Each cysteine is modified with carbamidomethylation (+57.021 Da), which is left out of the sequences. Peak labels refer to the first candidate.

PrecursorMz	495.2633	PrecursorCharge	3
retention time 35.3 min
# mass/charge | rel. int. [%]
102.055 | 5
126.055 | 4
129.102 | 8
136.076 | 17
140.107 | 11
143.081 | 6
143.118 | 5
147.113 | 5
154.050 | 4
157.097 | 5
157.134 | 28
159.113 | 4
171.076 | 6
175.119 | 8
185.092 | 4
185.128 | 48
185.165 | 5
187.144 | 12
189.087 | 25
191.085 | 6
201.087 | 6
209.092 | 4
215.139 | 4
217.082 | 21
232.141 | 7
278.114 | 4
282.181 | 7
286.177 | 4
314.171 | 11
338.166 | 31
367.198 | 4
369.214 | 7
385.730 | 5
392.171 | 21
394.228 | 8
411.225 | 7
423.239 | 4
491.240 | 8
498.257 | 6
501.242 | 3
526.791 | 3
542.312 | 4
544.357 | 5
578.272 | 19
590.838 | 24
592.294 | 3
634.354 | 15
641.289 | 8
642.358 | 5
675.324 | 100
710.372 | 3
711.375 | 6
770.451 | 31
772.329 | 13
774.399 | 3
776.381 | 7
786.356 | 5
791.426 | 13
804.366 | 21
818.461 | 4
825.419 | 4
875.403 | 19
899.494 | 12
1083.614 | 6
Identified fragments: 102.055: imm(E), 129.102: y1-H2O, 147.113: y1, 189.087: a2, 217.082: b2, 369.214: internal-SPK[+56.0262], 385.730: y6(2+), 394.228: y9(3+), 411.225: internal-PK[+56.0262]E, 423.239: y10(3+), 498.257: internal-ESPK[+56.0262], 542.312: y8(2+), 544.357: y4, 590.838: y9(2+), 634.354: y10(2+), 770.451: y6, 899.494: y7, 1083.614: y8
Top hit: SESPK[+56.0262]EPEQLRK
Probability: 90%
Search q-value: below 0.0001
Precursor neutral mass: 1482.768 Da

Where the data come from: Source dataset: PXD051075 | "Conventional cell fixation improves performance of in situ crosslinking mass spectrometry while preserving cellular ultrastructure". Species in the dataset: Escherichia coli and Homo sapiens. Experimental condition: strain: A549; material: cells; treatment: no fixation; dose: 1 mM labeling reagent; time: 30 min labeling; medium: Ham's F-12K with 10% FBS. The peptides come from proteins digested with trypsin. The peptide ions were fragmented by HCD; the mass spectrometer was Orbitrap Eclipse.